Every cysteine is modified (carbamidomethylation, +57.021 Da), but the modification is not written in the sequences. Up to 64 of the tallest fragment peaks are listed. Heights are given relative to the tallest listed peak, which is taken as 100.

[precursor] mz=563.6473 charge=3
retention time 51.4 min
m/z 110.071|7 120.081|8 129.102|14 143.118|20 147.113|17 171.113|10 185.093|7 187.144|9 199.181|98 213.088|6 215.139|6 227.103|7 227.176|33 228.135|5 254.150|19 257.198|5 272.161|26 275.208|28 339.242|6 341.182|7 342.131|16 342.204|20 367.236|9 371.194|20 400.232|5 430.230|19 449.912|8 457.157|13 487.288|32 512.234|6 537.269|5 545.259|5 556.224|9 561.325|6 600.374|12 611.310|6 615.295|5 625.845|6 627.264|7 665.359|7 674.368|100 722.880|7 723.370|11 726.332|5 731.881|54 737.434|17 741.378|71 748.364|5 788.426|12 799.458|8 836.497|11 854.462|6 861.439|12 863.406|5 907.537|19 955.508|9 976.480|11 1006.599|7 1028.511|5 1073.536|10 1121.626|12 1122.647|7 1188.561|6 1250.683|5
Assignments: 147.11 is y1 +K, 275.21 is y2 +K, 487.29 is y4 +PD, 600.37 is y5 +L, 737.43 is y6 +H, 836.50 is y7 +V, 907.54 is y8 +A, 1006.60 is y9 +V, 1121.63 is y10 +D, 561.33 is y10++, 1250.68 is y11 +E, 625.85 is y11++, 674.37 is y12++ +P, 449.91 is y12+++, 731.88 is y13++ +D, 788.43 is y14++ +L, 227.18 is b2 +LL, 342.20 is b3 +D, 129.10 is y1-H2O, 257.20 is y2-H2O, 665.36 is y12-H2O++, 722.88 is y13-H2O++, 723.37 is y13-NH3++, 199.18 is a2, 143.12 is VA-CO internal, 171.11 is VA internal, 185.09 is DP-CO internal, 213.09 is DP internal, 227.10 is PE internal, 341.18 is PDK internal, 342.13 is DPE internal, 457.16 is DPED internal, 512.23 is PEDVA internal, 110.07 is H immonium
Best hit: LLDPEDVAVHLPDKK (99%)
Formula: C76H125N19O24 | Monoisotopic mass: 1687.9145 Da | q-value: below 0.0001 | Measured neutral mass: 1687.920 Da

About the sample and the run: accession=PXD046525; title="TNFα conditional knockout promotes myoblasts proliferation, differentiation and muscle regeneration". Material from Mus musculus was analysed. Experimental condition: material: primary myoblasts; genotype: floxed control (Tnf flox); time: 2 days differentiation; extract: nuclear protein fraction. The proteins were cleaved with trypsin. Recorded with HCD fragmentation (instrument: Orbitrap Exploris 480).